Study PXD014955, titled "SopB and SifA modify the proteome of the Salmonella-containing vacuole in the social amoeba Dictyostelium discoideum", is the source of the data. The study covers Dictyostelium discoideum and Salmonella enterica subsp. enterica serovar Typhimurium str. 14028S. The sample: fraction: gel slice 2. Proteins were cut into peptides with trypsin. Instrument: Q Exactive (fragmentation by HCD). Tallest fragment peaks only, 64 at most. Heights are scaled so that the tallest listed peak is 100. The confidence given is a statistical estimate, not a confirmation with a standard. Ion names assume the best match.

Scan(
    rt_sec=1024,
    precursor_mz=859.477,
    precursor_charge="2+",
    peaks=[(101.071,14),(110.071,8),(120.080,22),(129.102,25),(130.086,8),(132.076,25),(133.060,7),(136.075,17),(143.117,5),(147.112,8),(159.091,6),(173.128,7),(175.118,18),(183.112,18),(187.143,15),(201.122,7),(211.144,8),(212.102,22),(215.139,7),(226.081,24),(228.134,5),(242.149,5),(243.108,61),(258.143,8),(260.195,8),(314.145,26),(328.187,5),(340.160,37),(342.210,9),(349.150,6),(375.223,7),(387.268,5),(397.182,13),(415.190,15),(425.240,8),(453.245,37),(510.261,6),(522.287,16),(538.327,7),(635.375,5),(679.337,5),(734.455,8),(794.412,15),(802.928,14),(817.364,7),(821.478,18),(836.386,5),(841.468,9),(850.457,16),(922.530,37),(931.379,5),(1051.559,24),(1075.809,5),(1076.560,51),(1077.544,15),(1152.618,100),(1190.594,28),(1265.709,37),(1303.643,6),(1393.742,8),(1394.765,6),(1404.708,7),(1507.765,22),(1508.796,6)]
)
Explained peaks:
Q immonium	101.071
Y immonium	136.075
y1	175.118
b2	211.144
int(PNQ)	340.160
y3	387.268
b4	453.245
y6	734.455
y14-NH3^2+	794.412
y14^2+	802.928
y7	821.478
precursor-H2O^2+	850.457
y8	922.530
y9	1051.559
y10	1152.618
y11	1265.709
y12	1393.742
Proposed peptides:
- LPNQLTETSYAIIVR (prob. 0.99)
Mods: none; Cleavages seen: 11 of 14; Taxon: Dictyostelium discoideum; Precursor neutral mass: 1716.939 Da; Order not fixed by the main ion series: Y10-I12, I13-V14
Probably co-isolated: NQATLNPENTIFDIK, charge 2, m/z 859.44; its peaks: y1 147.112, b2 243.108, y2 260.195, b3 314.145, y3 375.223, b4 415.190, y4 522.287, y5 635.375, y9 1076.560, y10 1190.594